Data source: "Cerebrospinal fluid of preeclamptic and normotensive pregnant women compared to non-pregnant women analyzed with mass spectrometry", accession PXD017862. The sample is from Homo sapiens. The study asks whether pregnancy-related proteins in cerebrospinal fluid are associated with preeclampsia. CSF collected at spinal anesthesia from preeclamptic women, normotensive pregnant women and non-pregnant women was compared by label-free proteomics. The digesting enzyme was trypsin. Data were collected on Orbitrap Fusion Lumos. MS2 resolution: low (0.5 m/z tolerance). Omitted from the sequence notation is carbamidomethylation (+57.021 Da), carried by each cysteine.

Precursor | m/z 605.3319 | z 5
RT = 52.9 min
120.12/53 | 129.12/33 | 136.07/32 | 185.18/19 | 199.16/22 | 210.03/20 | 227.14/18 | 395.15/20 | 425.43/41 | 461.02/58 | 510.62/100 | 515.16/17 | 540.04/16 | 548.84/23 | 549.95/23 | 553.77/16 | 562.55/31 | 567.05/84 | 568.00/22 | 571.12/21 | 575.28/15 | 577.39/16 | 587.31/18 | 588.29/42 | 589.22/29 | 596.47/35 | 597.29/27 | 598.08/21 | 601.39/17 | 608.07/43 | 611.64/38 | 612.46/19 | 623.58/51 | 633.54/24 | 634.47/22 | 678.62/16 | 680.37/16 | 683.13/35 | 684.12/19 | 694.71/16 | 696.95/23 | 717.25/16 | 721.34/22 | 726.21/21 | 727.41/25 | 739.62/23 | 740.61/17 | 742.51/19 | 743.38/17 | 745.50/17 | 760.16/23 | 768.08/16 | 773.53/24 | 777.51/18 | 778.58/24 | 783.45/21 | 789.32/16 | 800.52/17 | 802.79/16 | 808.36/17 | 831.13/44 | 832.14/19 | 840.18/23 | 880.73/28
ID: AAPPSGRYSHVAAVLGGSVLLVAGGYSGRPR, probability 90%
Modified residues: none
Theoretical neutral mass: 3021.6261 Da
Cleavages seen: 11 of 30
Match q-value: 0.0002
Protein match: Multiple epidermal growth factor-like domains protein 8 (MEGF8, Q7Z7M0)
Protein's organism: Homo sapiens
Ion assignments:
- 136.07: Imm-Y
- 425.43: y8++
- 461.02: y9++
- 562.55: b11++
- 567.05: y11++
- 623.58: y12++
- 633.54: b13++
- 683.13: b14++
- 739.62: b15++
- 768.08: b16++
- 773.53: y16++
- 783.45: b8-NH3
- 800.52: b8
- 831.13: b18-H2O++
- 840.18: b18++